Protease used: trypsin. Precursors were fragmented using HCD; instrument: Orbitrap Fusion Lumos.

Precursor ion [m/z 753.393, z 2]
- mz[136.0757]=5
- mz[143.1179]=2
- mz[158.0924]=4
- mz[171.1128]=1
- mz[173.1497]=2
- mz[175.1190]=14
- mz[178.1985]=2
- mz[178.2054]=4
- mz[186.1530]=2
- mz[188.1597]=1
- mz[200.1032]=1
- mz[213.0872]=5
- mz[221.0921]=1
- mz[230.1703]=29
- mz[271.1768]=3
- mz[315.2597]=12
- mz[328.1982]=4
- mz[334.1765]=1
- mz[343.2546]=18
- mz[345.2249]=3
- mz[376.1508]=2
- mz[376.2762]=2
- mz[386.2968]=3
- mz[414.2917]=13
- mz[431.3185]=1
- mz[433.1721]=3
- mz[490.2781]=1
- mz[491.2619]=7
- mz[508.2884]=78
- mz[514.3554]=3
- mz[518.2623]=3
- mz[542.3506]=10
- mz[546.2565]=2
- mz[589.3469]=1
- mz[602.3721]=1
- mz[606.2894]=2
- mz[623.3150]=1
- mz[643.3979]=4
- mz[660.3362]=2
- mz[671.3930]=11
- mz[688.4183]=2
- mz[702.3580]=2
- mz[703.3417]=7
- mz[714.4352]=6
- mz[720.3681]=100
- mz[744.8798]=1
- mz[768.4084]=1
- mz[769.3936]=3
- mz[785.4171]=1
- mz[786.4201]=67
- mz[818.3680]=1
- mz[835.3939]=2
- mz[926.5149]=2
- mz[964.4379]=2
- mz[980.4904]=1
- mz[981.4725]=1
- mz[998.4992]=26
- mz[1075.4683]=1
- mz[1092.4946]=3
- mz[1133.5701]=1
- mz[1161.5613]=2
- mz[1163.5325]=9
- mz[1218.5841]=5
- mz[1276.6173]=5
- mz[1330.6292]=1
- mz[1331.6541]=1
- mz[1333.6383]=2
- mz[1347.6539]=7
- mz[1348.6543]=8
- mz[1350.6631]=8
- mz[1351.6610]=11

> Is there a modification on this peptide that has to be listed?
Yes. Modification(s): a TMT 6/10/11-plex tag on the N-terminus.

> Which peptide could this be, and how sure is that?
[+229.1629]-LAQEDPDYGLR
Match probability: 99%

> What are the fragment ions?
{"y1": 175.1190, "y3": 345.2249, "y4": 508.2884, "y5": 623.3150, "y6": 720.3681, "y7": 835.3939, "y8": 964.4379, "y9": 1092.4946, "y10": 1163.5325, "b1": 343.2546, "b2": 414.2917, "b3": 542.3506, "b4": 671.3930, "b5": 786.4201, "b7": 998.4992, "b8": 1161.5613, "b9": 1218.5841, "y1-17": 158.0924, "y2-17": 271.1768, "y3-17": 328.1982, "y4-18": 490.2781, "y4-17": 491.2619, "y5-17": 606.2894, "y6-18": 702.3580, "y6-17": 703.3417, "y7-17": 818.3680, "y9-17": 1075.4683, "b5-18": 768.4084, "b5-17": 769.3936, "b7-18": 980.4904, "b7-17": 981.4725, "a1": 315.2597, "a2": 386.2968, "a3": 514.3554, "a4": 643.3979, "a8": 1133.5701, "precursor-17^2": 744.8798, "int GL-28": 143.1179, "int GL": 171.1128, "int AQ": 200.1032, "int DP": 213.0872, "int YG": 221.0921, "int YGL": 334.1765, "int PDY": 376.1508, "int PDYG": 433.1721, "int PDYGL": 546.2565, "Y immonium": 136.0757, "intact tag": 230.1703}

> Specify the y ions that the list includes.
y1, y3, y4, y5, y6, y7, y8, y9 and y10.